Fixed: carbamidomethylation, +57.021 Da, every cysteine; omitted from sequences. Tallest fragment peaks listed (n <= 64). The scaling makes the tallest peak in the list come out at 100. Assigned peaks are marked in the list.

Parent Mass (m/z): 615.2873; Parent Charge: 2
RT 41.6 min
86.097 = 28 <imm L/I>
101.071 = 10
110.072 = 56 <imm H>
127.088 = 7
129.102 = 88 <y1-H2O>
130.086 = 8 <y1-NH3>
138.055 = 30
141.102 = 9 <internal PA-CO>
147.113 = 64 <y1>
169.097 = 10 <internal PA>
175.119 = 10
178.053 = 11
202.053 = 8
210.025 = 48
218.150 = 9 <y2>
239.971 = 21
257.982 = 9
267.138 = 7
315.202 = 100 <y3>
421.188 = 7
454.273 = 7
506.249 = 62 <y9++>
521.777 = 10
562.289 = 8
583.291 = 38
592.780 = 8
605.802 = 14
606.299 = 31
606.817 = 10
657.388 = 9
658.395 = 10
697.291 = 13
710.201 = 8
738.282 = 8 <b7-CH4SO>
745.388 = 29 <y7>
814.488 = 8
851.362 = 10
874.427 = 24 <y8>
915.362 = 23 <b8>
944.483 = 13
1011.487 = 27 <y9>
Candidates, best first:
  AM(+15.99)HEGEMLPAK 99%
Modifications: oxidation on M2; Calculated monoisotopic mass: 1228.5580 Da; Intensity explained: 60%; Bond coverage: 6 of 10; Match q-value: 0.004

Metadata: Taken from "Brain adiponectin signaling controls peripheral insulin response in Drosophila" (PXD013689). Derived from Drosophila melanogaster. Recorded for this sample: material: whole larvae lysate; extract: anti-Myc immunoprecipitation. The peptides result from digestion with trypsin. Measured on Q Exactive.